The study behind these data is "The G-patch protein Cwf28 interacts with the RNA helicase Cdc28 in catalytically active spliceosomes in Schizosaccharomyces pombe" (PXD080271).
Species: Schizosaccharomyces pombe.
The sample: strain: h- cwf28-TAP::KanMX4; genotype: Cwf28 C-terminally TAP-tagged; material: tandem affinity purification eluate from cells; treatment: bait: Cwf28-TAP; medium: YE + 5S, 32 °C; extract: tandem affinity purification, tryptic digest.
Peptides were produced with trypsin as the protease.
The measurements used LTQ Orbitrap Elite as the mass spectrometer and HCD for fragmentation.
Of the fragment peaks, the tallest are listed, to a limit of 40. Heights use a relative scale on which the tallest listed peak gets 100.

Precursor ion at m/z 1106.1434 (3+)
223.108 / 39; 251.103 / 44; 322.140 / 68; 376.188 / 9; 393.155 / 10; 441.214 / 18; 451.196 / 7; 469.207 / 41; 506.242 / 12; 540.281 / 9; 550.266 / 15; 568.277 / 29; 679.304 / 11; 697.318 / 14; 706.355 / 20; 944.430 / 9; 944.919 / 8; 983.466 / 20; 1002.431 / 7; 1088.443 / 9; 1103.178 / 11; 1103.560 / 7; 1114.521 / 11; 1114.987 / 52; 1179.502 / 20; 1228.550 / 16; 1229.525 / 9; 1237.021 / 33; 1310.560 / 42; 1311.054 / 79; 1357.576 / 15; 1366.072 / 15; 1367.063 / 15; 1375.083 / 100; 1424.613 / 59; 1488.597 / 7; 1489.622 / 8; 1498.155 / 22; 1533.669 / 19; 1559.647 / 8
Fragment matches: y3+ = 393.155; y4+ = 506.242; y6+ = 706.355; y8+ = 983.466; y9+ = 1114.521; y10+ = 1228.550; y11+ = 1357.576; y11++ = 679.304; y13+ = 1559.647; y16++ = 944.430; y19++ = 1114.987; y20++ = 1179.502; y21++ = 1237.021; y22++ = 1310.560; y23++ = 1375.083; y24++ = 1424.613; y25++ = 1498.155; y26++ = 1533.669; b2+ = 251.103; b3+ = 322.140; b4+ = 469.207; b5+ = 568.277; b6+ = 697.318; b9+ = 1088.443; y23-H2O++ = 1366.072; y25-NH3++ = 1489.622; b4-H2O+ = 451.196; b5-H2O+ = 550.266; a2+ = 223.108; a4+ = 441.214; a5+ = 540.281; internal-FVE = 376.188; y22++ isotope = 1311.054
Rank 1: SYAFVEFDEPEDAKEAMENMNYSILCDR
How sure: very high
Modifications: none
Calculated mass: 3315.4046 Da
Mass error: +1.1 ppm
Explained intensity: 93%
Cleavages seen: 17 of 27
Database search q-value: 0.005
From protein: Uncharacterized RNA-binding protein C428.12c (SPBC428.12c, O94359)
Protein positions: 47-74
Organism: Schizosaccharomyces pombe
Order taken from the database: S1-Y2, P10-D12, A13-E15, A16-M17, N21-Y22, S23-I24, C26-R28